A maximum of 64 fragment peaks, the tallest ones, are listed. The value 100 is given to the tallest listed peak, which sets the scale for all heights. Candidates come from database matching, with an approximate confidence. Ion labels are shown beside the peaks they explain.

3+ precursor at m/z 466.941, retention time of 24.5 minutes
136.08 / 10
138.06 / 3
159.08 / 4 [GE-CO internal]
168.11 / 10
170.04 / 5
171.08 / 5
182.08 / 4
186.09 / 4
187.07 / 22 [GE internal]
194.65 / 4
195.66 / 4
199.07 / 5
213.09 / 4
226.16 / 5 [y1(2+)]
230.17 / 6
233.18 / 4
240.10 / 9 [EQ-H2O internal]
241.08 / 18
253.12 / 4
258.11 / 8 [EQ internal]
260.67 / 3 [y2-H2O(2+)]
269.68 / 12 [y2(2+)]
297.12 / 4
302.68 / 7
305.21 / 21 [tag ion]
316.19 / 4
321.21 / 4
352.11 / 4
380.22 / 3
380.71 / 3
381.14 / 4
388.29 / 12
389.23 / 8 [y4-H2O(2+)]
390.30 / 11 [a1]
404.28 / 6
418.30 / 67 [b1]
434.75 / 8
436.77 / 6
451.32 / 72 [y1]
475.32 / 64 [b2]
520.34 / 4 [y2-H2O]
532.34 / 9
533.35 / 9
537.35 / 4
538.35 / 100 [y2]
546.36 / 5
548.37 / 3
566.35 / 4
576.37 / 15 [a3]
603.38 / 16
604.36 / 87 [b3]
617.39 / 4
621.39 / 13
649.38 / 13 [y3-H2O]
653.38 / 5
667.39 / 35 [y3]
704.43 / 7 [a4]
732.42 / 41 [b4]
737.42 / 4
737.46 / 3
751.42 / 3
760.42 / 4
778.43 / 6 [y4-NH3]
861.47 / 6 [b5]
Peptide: (+304.21)-LGEQESK(+304.21)
Chance of being right: 98%
Intensity explained: 72%; Cleavages seen: 6 of 6; From protein: Importin subunit alpha-7 (Kpna6, O35345); Protein positions: 451-457; Precursor neutral mass: 1397.801 Da; Order taken from the database: none

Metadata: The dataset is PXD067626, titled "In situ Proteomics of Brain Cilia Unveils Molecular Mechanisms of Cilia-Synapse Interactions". The biological source of the sample is Mus musculus. Sample conditions: extract: streptavidin-enriched biotinylated proteins; fraction: fraction 4. The proteins underwent trypsin digestion. Spectra were acquired by HCD fragmentation.